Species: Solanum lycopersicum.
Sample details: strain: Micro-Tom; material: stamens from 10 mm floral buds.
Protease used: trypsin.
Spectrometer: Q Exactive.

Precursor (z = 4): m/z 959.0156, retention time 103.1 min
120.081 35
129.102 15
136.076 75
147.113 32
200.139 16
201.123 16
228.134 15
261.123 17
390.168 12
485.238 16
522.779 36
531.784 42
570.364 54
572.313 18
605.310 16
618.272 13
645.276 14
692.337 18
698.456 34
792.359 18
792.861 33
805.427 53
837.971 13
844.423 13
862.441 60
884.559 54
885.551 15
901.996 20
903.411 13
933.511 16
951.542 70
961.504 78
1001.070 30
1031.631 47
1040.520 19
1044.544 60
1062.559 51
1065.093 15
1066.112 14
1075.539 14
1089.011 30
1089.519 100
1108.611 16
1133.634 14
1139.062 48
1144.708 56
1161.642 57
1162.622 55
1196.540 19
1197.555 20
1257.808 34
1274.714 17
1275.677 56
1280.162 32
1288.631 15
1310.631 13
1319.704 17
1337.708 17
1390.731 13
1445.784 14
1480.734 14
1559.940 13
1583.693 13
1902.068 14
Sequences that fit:
1) RTAFESIGVTVLDNNSQVVEDSDVIIFSVKPQVVK (0.99)
PTMs: none
Calculated monoisotopic mass: 3832.0258 Da
Precursor mass error: +1.9 ppm
Matched intensity: 62%
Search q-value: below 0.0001
Residues the ladder does not order: R1-E5, D13-N15, E20-V24, S28-V29, P31-V34
Labelled peaks:
120.081  immonium F
129.102  y(1)-H2O
147.113  y(1)
200.139  int(QV-CO)
201.123  int(SI)
228.134  int(QV)
522.779  b(10)-H2O++
531.784  b(10)++
570.364  y(5)
572.313  b(11)-H2O++
605.310  b(5)
692.337  b(6)
698.456  y(6)
805.427  b(7)
844.423  b(8)-H2O
862.441  b(8)
884.559  y(8)
901.996  y(16)++
933.511  a(9)
951.542  y(17)++
961.504  b(9)
1001.070  y(18)++
1031.631  y(9)
1044.544  b(10)-H2O
1062.559  b(10)
1065.093  y(19)++
1108.611  y(20)++
1133.634  a(11)
1144.708  y(10)
1161.642  b(11)
1257.808  y(11)
1274.714  b(12)
1280.162  y(23)++
1288.631  b(24)++
1902.068  y(17)